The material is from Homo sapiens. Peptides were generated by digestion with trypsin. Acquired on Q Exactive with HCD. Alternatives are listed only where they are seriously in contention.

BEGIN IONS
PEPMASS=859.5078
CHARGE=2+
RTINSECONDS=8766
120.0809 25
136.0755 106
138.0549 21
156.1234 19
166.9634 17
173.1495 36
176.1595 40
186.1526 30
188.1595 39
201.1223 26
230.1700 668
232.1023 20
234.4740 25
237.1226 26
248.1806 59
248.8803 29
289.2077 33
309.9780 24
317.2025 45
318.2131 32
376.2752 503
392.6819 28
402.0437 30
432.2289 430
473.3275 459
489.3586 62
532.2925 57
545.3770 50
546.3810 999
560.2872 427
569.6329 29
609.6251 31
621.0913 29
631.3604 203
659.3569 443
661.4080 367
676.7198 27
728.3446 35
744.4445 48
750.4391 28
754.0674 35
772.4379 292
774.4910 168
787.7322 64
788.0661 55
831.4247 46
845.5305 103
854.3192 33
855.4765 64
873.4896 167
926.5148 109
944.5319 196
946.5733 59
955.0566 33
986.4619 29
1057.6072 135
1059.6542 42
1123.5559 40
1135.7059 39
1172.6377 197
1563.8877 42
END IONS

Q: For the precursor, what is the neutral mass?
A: The calculation (m/z − 1.00728) × 2 returns 1717.001 Da.

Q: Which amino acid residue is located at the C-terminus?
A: Lysine (K)

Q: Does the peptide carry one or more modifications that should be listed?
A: Yes: a TMT 6/10/11-plex tag on the N-terminus, deamidation on N9 and a TMT 6/10/11-plex tag on K12.

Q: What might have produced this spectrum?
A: [+229.1629]-SDQVITAIN[+0.9840]GIK[+229.1629] [99%]

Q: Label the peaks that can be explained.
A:
230.1700	tag ion
289.2077	a1
317.2025	b1
376.2752	y1
432.2289	b2
489.3586	y2
532.2925	a3
546.3810	y3
560.2872	b3
631.3604	a4
659.3569	b4
661.4080	y4
744.4445	a5
772.4379	b5
774.4910	y5
845.5305	y6
855.4765	b6-H2O
873.4896	b6
926.5148	b7-H2O
944.5319	b7
946.5733	y7
1057.6072	b8
1059.6542	y8
1172.6377	b9

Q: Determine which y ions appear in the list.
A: y1, y2, y3, y4, y5, y6, y7 and y8.

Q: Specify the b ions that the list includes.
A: b1, b2, b3, b4, b5, b6, b7, b8 and b9.